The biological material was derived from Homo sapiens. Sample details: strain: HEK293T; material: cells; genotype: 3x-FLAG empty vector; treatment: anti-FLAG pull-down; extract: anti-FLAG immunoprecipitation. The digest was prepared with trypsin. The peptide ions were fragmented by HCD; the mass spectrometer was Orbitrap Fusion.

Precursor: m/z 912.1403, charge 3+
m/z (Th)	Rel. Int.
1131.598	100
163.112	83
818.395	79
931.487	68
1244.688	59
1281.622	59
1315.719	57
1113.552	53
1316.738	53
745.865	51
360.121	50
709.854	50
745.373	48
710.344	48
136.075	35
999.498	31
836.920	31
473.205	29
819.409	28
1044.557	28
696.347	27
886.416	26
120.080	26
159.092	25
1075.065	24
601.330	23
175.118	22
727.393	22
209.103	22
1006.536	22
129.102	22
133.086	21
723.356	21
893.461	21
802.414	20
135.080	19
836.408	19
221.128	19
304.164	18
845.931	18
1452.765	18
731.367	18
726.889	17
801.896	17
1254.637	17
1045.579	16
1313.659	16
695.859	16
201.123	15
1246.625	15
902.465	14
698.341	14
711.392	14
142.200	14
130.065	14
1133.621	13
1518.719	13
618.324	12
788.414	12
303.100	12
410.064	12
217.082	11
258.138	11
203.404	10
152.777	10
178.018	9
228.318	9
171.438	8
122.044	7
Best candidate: no peptide assigned
Neutral mass: 2733.399 Da